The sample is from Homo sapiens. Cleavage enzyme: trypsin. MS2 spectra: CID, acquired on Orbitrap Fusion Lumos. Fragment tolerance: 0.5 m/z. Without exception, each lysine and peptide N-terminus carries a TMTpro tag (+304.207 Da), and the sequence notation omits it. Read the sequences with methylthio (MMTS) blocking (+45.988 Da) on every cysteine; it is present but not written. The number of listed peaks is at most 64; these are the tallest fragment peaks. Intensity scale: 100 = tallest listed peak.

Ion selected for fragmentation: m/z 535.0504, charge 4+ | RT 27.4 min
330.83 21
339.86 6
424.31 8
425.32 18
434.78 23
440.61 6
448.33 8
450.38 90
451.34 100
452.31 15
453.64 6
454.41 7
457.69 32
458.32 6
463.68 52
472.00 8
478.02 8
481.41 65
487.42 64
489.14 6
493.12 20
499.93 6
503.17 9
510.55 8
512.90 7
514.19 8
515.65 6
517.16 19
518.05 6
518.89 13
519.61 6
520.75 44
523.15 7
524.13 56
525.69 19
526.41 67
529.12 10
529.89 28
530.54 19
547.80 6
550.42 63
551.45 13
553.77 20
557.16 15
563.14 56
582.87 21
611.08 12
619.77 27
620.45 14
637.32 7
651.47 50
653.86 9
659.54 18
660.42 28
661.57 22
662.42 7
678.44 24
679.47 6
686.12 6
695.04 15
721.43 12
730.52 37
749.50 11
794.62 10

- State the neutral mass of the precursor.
  First m/z − 1.00728, then × 4: 2136.172 Da.

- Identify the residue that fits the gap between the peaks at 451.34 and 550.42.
  The gap is 99.08, which matches valine (V), residue mass 99.07.

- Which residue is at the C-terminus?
  Residue: lysine (K).

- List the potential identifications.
  ERPPDHQHSAQVK
ID confidence: 99%
Lower-ranked matches: none in contention

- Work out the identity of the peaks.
  450.38: b(5)++
451.34: y(1)+
452.31: y(1)+ 13C
463.68: b(9)+++
487.42: y(6)++
518.89: b(6)++
550.42: y(2)+
563.14: b(12)+++
582.87: b(7)++
619.77: y(8)++
651.47: b(8)++
660.42: y(3)-H2O+
678.44: y(3)+
679.47: y(3)+ 13C
695.04: b(9)++
730.52: b(10)++
749.50: y(4)+
794.62: b(11)++

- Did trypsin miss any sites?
  There are none.